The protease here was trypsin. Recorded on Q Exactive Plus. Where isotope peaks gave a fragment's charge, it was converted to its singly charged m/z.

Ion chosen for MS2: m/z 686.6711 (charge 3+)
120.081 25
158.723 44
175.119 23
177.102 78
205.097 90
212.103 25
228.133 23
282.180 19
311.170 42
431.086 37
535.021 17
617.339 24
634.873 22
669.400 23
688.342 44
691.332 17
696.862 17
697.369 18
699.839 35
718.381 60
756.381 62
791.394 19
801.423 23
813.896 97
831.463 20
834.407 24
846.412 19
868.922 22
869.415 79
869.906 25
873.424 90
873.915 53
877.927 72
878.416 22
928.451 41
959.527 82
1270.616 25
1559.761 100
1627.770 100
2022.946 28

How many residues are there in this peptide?
Residues: 19.

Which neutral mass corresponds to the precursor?
Applying (m/z − 1.00728) × 3 yields 2056.991 Da.

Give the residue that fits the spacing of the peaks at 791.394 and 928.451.
The residue mass of histidine (H) is 137.059, which matches the gap of 137.057.

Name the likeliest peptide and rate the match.
#1 GFVQDIQNDIHASSSLNGR - confident, 99%

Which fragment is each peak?
imm. F at 120.081, y1 at 175.119, a2 at 177.102, b2 at 205.097, int. VQ at 228.133, y13-NH3(2+) at 691.332, y13(2+) at 699.839, y14(2+) at 756.381, y8 at 791.394, y15(2+) at 813.896, y16-H2O(2+) at 868.922, y16-NH3(2+) at 869.415, y16(2+) at 877.927, y9 at 928.451, y12 at 1270.616

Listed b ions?
b2.